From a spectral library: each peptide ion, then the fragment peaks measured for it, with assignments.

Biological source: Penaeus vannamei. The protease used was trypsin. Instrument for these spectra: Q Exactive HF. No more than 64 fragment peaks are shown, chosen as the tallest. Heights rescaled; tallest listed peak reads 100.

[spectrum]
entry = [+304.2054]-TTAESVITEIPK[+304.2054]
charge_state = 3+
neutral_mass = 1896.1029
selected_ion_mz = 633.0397
m/z (Th)	RelativeIntensity	Ion
102.06	14	imm E
110.07	25
130.06	8
136.08	20
139.09	15
141.09	20
143.10	23
145.10	22
147.11	21
149.12	12
157.10	10
159.09	12
159.10	9
160.09	12
163.10	9
163.11	15
175.12	19
183.15	8
197.13	19
199.11	23
201.18	48
203.12	11
203.18	19
205.19	13
213.09	15
215.14	7
219.19	59
221.19	18
223.20	15
230.11	38
231.10	12
253.08	19
256.13	9
259.09	7
263.14	28
274.69	21	y2(2+)
305.21	34
323.22	14
388.71	16
397.71	9
404.27	39
418.29	25
420.23	7
438.24	18
451.31	74	y1
503.34	12
519.30	15
533.32	8
547.34	8
548.37	100	y2
564.39	8
604.39	11
649.36	9
677.38	12
707.39	13	b4
726.42	11
741.41	10
748.41	19
776.41	24	b5-H2O
794.42	26	b5
875.47	15	b6-H2O
893.49	28	b6
923.44	11
1006.57	11	b7
Assignment confidence: 0.99

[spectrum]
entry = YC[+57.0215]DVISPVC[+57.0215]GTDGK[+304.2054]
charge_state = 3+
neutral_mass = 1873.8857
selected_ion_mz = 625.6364
m/z (Th)	RelativeIntensity	Ion
110.07	30
133.04	39	imm C(cam)
136.08	66	imm Y
141.09	21
143.10	25
145.10	29
145.11	12
147.11	14
157.10	15
160.09	11
163.11	16
169.13	30
175.12	28
181.10	16
183.15	23
185.09	13
197.13	19
201.18	67
203.18	21
211.14	23
212.10	16
219.19	65
221.19	19
232.14	18
253.08	14
262.15	39
276.06	12
302.17	13
305.21	30
324.10	17	b2
373.68	13
375.13	14	internal-C[+57.0215]DV
409.20	19
418.29	19
420.24	84
439.13	34	b3
451.31	100	y1
455.27	21
457.73	16
508.34	58	y2
510.20	11	a4
538.20	19	b4
550.39	24
576.37	26
623.36	36	y3
650.34	20
651.43	15
724.41	12	y4
738.48	28
746.36	27
752.48	21
763.43	22	y5-H2O
781.44	21	y5
817.40	70
833.46	28
851.56	12
941.47	12	y6
947.46	12
948.48	49
949.59	16
991.55	12
1027.53	19
1108.59	14
1110.58	25
Assignment confidence: 0.99

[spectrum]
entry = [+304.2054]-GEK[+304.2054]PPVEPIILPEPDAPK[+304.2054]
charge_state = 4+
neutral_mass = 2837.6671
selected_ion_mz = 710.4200
m/z (Th)	RelativeIntensity	Ion
110.07	26
136.08	29
139.09	10
141.09	22
145.10	8
147.11	22
149.12	10
155.08	9
156.08	8
157.10	7
159.10	8
166.09	20
175.12	8
183.15	14	internal-PI-CO
199.11	28	internal-EP-CO
201.18	16
203.18	24
205.19	12
211.14	16	internal-PI
213.09	32	internal-PD
219.19	15
221.19	33
223.20	14
227.10	49	internal-EP
237.12	8
253.08	14
274.69	29	y2(2+)
284.12	29	internal-PDA
284.17	10
305.21	19
323.22	13
324.23	8	internal-PII
362.23	9	b1
404.28	12
416.24	38	y5(2+)
423.22	9	internal-PPVE
440.27	11
451.31	41	y1
462.29	21	b3(2+)
468.73	8
548.36	94	y2
594.87	9
608.87	22	b6(2+)
619.40	24	y3
672.89	7
673.39	76	b7(2+)
683.32	10
721.92	44	b8(2+)
734.43	10	y4
740.83	9
764.47	22
777.97	9
778.46	100	b9(2+)
799.41	9
831.48	37	y5
835.00	41	b10(2+)
891.05	9
892.04	8
905.89	7
923.57	17	b3
962.92	9
1057.58	17	y7
1058.57	8
1114.66	16
Assignment confidence: 0.99

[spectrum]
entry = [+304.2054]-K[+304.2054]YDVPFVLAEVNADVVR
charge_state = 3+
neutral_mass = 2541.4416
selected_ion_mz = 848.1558
m/z (Th)	RelativeIntensity	Ion
110.07	5
136.08	6	imm Y
141.09	3
143.10	6
145.10	9
147.11	2
159.09	4
163.11	4
175.12	12	y1
201.18	17
203.18	3
217.13	6	internal-PF-CO
219.19	14
221.19	3
245.13	13	internal-PF
253.08	6
274.19	2	y2
305.21	6
323.22	3
344.20	10	internal-VPF
369.26	10	b1(2+)
373.26	15	y3
418.29	3
436.79	3
450.79	5	b2(2+)
451.31	6
472.32	2
488.28	2	y4
507.80	12
508.30	100	b3(2+)
543.84	5
557.34	4
557.84	39	b4(2+)
559.32	4	y5
605.86	2
606.36	14	b5(2+)
665.90	12
673.36	10	y6
679.40	4
679.90	33	b6(2+)
711.40	5
715.44	8
729.43	19	b7(2+)
737.51	3	b1
772.43	14	y7
785.97	8	b8(2+)
797.42	6
810.46	3
821.50	4	b9(2+)
873.50	3
886.02	3	b10(2+)
896.49	3
901.47	14	y8
972.51	27	y9
1015.60	12	b3
1085.60	23	y10
1114.67	9	b4
1119.63	2
1184.66	8	y11
1191.68	2
1200.68	2
1331.73	4	y12
1428.79	17	y13
1527.85	5	y14
Assignment confidence: 0.99